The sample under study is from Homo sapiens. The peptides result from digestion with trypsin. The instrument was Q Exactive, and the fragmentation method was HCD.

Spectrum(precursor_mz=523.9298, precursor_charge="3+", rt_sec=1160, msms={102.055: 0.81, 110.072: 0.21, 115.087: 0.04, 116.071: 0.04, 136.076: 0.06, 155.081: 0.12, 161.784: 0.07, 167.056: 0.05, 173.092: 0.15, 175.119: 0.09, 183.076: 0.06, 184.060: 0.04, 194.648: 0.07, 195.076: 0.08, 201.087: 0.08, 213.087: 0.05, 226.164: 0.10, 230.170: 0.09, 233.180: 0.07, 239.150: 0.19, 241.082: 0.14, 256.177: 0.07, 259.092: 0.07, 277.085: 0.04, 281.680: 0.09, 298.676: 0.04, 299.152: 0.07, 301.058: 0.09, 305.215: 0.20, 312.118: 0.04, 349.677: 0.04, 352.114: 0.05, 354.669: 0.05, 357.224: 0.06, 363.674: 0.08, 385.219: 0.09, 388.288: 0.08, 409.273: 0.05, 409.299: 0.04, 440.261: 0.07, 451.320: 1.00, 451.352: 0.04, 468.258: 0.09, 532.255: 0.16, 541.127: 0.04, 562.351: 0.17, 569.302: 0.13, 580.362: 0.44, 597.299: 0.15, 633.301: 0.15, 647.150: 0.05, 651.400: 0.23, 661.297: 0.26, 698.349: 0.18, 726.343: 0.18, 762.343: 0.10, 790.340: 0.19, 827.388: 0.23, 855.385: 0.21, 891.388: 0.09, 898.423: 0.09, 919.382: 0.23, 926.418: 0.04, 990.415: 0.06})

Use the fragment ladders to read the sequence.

Precursor record: m/z 523.9298 | charge 3+ | neutral mass 1568.768 Da.

y ladder, read from the C-terminal end, beginning with water plus a proton (19.018):
y1 451.320: +432.302 = K(+304.21)
y2 580.362: +129.042 = E
y3 651.400: +71.038 = A
The whole peptide (MH+) lies 918.37 above the last y ion, matching residues left unassigned

b series, read from the N-terminus, starting from a proton (1.007):
b2 256.177: +255.170 = a gap that may be R + V (this step gives no order)
b3 385.219: +129.042 = E
b4 532.255: +147.036 = M(+15.99)
b5 661.297: +129.042 = E
b6 790.340: +129.043 = E
b7 919.382: +129.042 = E
b8 990.415: +71.033 = A
Beyond the last b ion, up to the whole peptide (MH+, less water): 561.35 = a gap that may be E + K(+304.21) (this step gives no order)

So far the sequence reads [255.170 Da]EM[Oxidation]EEEAEK[TMTpro], with masses in place of the unread parts.

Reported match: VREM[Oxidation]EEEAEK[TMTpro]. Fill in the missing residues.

255.170: VR, 255.170 by calculation
The whole peptide comes to 1568.768 Da, against 1568.768 measured.

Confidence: very high, 99%
Marked peaks: 102.06 = immonium E, 226.16 = y1++, 239.15 = b2-NH3, 256.18 = b2, 281.68 = y2-H2O++, 305.22 = tag ion, 357.22 = a3, 385.22 = b3, 451.32 = y1, 468.26 = b4-CH4SO, 532.26 = b4, 562.35 = y2-H2O, 580.36 = y2, 597.30 = b5-CH4SO, 633.30 = a5, 651.40 = y3, 661.30 = b5, 726.34 = b6-CH4SO, 762.34 = a6, 790.34 = b6, 855.39 = b7-CH4SO, 891.39 = a7, 919.38 = b7, 926.42 = b8-CH4SO, 990.42 = b8